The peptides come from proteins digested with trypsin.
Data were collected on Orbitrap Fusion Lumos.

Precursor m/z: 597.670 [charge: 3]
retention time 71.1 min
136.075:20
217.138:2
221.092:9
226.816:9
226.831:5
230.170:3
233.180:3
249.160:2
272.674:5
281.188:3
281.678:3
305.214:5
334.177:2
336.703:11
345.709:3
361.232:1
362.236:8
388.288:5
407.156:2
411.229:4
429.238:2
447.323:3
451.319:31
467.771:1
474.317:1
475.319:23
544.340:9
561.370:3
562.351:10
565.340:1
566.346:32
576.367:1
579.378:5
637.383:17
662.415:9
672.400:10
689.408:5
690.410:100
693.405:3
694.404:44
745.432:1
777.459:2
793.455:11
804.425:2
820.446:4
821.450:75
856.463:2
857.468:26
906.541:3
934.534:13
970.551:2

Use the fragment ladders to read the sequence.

The 3+ precursor at m/z 597.670 corresponds to a neutral mass of 1789.988 Da.

y ions, from the C-terminus, starting at water plus a proton (19.018):
y1 451.319: +432.301 = K(+304.21)
y2 566.346: +115.027 = D
y3 637.383: +71.037 = A
y4 694.404: +57.021 = G
y5 857.468: +163.064 = Y
y6 970.551: +113.083 = L/I
Last y -> MH+ (whole peptide): 820.44 = a gap, left open

From the N-terminus, the b series, with one proton (1.007) as its origin:
b1 362.236: +361.229 = G with the terminal +304.21
b2 475.319: +113.083 = L/I
b3 562.351: +87.032 = S
b4 690.410: +128.059 = Q
b5 821.450: +131.040 = M
b6 934.534: +113.084 = L/I

The matching sequence is [TMTpro]-GISQMIYGADK[TMTpro], which has a calculated mass of 1789.989 Da. Note that the steps do not separate L from I.

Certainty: 0.99
Assignments: [(136.075, "imm Y"), (221.092, "internal YG"), (305.214, "whole tag"), (334.177, "internal IYG"), (362.236, "b1"), (407.156, "internal YGAD"), (429.238, "y5^2+"), (447.323, "a2"), (451.319, "y1"), (475.319, "b2"), (544.340, "b3-18"), (562.351, "b3"), (566.346, "y2"), (637.383, "y3"), (662.415, "a4"), (672.400, "b4-18"), (690.410, "b4"), (694.404, "y4"), (793.455, "a5"), (804.425, "b5-17"), (821.450, "b5"), (857.468, "y5"), (906.541, "a6"), (934.534, "b6"), (970.551, "y6")]